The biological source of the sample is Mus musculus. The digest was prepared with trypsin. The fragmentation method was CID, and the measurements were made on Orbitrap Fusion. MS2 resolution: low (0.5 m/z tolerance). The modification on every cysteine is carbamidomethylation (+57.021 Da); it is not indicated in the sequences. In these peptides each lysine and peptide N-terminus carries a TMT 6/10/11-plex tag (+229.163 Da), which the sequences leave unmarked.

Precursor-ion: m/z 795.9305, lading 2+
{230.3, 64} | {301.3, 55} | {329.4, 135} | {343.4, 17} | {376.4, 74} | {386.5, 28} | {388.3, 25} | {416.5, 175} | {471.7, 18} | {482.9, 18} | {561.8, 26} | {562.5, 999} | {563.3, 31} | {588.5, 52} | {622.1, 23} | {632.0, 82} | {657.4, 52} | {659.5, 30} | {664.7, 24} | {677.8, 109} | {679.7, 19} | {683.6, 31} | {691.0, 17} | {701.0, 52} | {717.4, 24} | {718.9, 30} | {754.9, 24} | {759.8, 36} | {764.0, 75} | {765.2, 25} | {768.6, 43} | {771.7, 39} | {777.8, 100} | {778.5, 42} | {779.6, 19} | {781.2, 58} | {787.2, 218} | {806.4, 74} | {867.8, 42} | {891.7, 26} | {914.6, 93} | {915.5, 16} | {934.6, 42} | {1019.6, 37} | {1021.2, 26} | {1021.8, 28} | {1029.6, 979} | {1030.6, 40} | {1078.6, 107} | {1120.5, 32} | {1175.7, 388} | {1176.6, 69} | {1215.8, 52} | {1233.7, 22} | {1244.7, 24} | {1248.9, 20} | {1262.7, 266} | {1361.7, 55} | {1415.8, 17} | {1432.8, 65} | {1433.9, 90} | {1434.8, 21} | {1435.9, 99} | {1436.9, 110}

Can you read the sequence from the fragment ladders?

Precursor m/z 795.9305 at 2+ works out to 1589.846 Da neutral mass.

The y ions, taken from the C-terminus, build up from water plus a proton (19.018):
y1 376.4: +357.4 = K(+229.16)
y2 562.5: +186.1 = W
y4 806.4: +243.9 = a gap (could be D + E, or F + P, or L/I + M, or M(+15.99) + P, in either order)
y5 934.6: +128.2 = Q
y7 1078.6: +144.0 = a gap (could be G + S, in either order)
y8 1175.7: +97.1 = P
y9 1262.7: +87.0 = S
From the last y ion to the intact peptide (MH+): 328.2 = V with the terminal +229.16

b series read N-terminus first; origin at a proton (1.007):
b1 329.4: +328.4 = V with the terminal +229.16
b2 416.5: +87.1 = S
b? 657.4: +240.9 = a gap (could be L/I + Q, in either order)
b? 914.6: +257.2 = a gap (could be A + W, or C(+57.02) + P, or E + Q, or R + T, in either order)
b? 1029.6: +115.0 = D
b? 1215.8: +186.2 = W
Interval from the last b ion to the full peptide (MH+ less H2O): 357.0 = K(+229.16)

Between the cleavages of b 914.6 and y 806.4, by the precursor mass: 129.1 = E

These singly charged ions give only part of the sequence: VSP(144.0 Da)QEDWK.

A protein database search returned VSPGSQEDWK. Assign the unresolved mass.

GS accounts for the 144.0 gap (calc. 144.053).
Total: 1589.846 Da calculated, 1589.846 Da from the precursor.

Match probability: 0.99
Annotation: 376.4 is y1 | 562.5 is y2 | 806.4 is y4 | 934.6 is y5 | 1078.6 is y7 | 1175.7 is y8 | 588.5 is y8++ | 1262.7 is y9 | 632.0 is y9++ | 329.4 is b1 | 416.5 is b2 | 657.4 is b5 | 914.6 is b7 | 1029.6 is b8 | 1215.8 is b9 | 659.5 is y3-H2O | 1244.7 is y9-H2O | 768.6 is b6-NH3 | 301.3 is a1 | 787.2 is precursor-H2O++ | 915.5 is b7 isotope | 1030.6 is b8 isotope | 1176.6 is y8 isotope